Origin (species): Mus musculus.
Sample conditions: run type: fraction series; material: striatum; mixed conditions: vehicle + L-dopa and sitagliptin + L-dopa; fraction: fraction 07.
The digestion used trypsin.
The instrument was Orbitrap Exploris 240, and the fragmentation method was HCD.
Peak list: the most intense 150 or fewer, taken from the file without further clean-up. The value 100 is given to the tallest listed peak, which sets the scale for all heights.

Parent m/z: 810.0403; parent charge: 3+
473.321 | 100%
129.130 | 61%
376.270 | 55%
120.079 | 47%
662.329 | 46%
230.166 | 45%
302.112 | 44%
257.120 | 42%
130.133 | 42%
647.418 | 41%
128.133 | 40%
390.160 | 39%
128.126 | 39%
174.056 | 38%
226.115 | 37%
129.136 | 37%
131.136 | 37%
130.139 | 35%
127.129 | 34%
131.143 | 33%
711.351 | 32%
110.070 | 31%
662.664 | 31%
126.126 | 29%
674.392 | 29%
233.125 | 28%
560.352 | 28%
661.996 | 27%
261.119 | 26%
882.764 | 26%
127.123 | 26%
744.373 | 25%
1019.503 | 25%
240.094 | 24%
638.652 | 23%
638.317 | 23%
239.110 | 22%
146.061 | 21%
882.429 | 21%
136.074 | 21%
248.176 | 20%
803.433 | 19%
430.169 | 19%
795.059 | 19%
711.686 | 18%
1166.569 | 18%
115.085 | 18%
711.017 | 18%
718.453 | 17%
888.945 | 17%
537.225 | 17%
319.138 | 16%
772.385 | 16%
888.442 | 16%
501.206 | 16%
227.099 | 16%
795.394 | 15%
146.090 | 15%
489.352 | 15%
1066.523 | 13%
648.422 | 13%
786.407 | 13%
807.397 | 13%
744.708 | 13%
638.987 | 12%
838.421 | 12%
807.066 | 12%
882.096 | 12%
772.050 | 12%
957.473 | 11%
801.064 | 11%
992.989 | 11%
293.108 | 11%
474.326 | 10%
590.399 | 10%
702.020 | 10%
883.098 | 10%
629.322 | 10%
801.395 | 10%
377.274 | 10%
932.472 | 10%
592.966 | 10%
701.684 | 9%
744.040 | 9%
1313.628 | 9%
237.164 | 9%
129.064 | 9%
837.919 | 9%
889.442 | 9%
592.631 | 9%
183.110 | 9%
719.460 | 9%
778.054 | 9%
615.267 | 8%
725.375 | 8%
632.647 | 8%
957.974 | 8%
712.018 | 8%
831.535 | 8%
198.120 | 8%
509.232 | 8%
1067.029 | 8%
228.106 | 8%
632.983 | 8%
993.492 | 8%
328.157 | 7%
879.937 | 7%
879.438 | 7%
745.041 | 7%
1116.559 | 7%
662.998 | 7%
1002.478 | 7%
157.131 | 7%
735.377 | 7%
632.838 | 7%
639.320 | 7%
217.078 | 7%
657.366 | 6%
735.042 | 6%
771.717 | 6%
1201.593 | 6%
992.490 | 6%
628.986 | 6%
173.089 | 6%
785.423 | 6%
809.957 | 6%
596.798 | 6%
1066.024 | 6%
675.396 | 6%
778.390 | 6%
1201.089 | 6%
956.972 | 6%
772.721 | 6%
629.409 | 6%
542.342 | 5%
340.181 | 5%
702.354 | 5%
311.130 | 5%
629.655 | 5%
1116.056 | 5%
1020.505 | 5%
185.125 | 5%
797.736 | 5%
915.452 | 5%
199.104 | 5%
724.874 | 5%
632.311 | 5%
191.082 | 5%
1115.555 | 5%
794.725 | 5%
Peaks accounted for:
473.321 y2
129.130 reporter
376.270 y1
120.079 Imm-F
230.166 cleaved tag
302.112 b2
130.133 reporter
128.133 reporter
390.160 internal-PYE
128.126 reporter
174.056 b1
129.136 reporter
131.136 reporter
130.139 reporter
127.129 reporter
131.143 reporter
126.126 reporter
674.392 y4
560.352 y3
127.123 reporter
1019.503 y7
146.061 a1
136.074 Imm-Y
803.433 y5
430.169 b3
1166.569 y8
537.225 internal-PYEF
501.206 b4
786.407 y5-NH3
474.326 y2 isotope
377.274 y1 isotope
932.472 y6
1313.628 y9
237.164 y2 2+
615.267 internal-PQPYE
328.157 internal-QQA
1002.478 y7-NH3
657.366 y4-NH3
785.423 y5-H2O
675.396 y4 isotope
542.342 y3-H2O
1020.505 y7 isotope
915.452 y6-NH3
Candidate: (+42.01)-MQQAPQPYEFFSEENSPK(+229.16)
Est. probability: 99%
Elemental formula: C106[13C]4H159N24[15N]O35S; Precursor mass error: -10.9 ppm; Intensity explained: 45%; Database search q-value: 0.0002; From protein: Son of sevenless homolog 2 (Sos2, Q02384); Position in protein: 1-18; Neutral mass: 2427.099 Da